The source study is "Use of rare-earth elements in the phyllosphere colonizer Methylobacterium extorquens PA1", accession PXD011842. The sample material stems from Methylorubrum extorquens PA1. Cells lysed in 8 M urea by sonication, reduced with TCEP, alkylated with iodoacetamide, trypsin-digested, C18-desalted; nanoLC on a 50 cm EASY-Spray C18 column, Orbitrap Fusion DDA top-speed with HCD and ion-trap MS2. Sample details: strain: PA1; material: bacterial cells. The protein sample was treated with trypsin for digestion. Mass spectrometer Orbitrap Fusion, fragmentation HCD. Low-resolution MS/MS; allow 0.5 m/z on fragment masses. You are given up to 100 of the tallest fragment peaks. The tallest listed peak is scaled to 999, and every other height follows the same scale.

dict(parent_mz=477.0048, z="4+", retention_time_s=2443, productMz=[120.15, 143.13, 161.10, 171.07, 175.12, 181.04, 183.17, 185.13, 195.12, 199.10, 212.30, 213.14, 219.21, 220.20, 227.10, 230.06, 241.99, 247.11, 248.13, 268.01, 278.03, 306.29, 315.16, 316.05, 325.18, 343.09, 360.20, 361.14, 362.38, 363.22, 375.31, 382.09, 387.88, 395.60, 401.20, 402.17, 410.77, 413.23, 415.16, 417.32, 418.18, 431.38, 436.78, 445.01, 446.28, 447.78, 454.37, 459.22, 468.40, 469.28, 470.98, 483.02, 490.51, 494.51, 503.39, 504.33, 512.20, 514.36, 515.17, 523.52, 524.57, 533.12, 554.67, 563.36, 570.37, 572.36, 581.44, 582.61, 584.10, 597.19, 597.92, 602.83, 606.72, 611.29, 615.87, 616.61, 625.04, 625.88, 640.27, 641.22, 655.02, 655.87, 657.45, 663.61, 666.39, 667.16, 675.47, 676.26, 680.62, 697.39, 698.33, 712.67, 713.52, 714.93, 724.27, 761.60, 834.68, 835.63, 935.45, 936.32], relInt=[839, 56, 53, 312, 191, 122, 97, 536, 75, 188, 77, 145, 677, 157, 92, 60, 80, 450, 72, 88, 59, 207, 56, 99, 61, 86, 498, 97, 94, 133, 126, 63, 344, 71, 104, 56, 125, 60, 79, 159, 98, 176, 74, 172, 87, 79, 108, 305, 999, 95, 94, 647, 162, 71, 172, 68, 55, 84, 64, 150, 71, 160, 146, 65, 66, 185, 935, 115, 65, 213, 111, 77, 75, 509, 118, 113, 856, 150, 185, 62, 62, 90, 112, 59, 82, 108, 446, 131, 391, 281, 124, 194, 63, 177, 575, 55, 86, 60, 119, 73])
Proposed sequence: FVLVPTSPETHGHQSLR, 0.99
Elemental formula: C85H133N25O25; Monoisotopic mass: 1903.9904 Da; Intensity explained: 50%; Bond coverage: 12 of 16; Precursor neutral mass: 1903.990 Da; Residues the ladder does not order: F1-V2, P8-E9, T10-H11, S15-L16
Fragment annotation: 175.12 [y(1)+ +R]; 375.31 [y(3)+ +SL]; 503.39 [y(4)+ +Q]; 640.27 [y(5)+ +H]; 697.39 [y(6)+ +G]; 935.45 [y(8)+ +TH]; 468.40 [y(8)++]; 581.44 [y(10)++ +PE]; 387.88 [y(10)+++]; 625.04 [y(11)++ +S]; 675.47 [y(12)++ +T]; 724.27 [y(13)++ +P]; 483.02 [y(13)+++]; 247.11 [b(2)+ +FV]; 360.20 [b(3)+ +L]; 459.22 [b(4)+ +V]; 657.45 [b(6)+ +PT]; 219.21 [a(2)+]; 120.15 [imm. F]; 361.14 [b(3)+ M+1]; 504.33 [y(4)+ M+1]; 641.22 [y(5)+ M+1]; 698.33 [y(6)+ M+1]; 936.32 [y(8)+ M+1]